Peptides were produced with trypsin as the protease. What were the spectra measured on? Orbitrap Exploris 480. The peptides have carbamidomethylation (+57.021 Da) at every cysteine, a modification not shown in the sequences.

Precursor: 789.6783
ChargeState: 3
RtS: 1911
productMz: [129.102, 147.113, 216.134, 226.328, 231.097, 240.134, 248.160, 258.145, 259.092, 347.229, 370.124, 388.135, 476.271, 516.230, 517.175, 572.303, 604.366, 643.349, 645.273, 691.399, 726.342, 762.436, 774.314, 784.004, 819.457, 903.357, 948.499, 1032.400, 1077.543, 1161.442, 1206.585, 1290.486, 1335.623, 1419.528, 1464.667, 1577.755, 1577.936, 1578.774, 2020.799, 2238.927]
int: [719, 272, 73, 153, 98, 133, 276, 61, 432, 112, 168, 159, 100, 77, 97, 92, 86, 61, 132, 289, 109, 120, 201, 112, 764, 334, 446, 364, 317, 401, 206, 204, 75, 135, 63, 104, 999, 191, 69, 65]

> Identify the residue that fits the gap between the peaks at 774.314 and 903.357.
Measured gap 129.043 versus residue mass 129.043: a match to glutamate (E).

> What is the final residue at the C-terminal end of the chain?
Lysine (K).

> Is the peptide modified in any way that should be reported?
None.

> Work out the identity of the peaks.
{"129.102": "y1-H2O", "147.113": "y1", "216.134": "int SK", "231.097": "int EE-CO", "240.134": "b2-H2O", "248.160": "y2", "258.145": "b2", "259.092": "int EE", "347.229": "y3", "370.124": "int EEE-H2O", "388.135": "int EEE", "476.271": "y4", "516.230": "b4", "517.175": "int EEEE", "604.366": "y5", "645.273": "b5", "691.399": "y6", "762.436": "y7", "774.314": "b6", "784.004": "precursor-NH3(3+)", "819.457": "y8", "903.357": "b7", "948.499": "y9", "1032.400": "b8", "1077.543": "y10", "1161.442": "b9", "1206.585": "y11", "1290.486": "b10", "1335.623": "y12", "1419.528": "b11", "1464.667": "y13", "2020.799": "b17", "2238.927": "y19"}

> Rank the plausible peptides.
1) KEEEEEEEEEEEGASKEVTK - 99%

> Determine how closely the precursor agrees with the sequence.
The deviation from the calculated m/z of 789.6784 is -0.1 ppm.

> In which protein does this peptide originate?
Internexin neuronal intermediate filament protein, alpha (Ina, G3V8Q2), residues 448 to 467.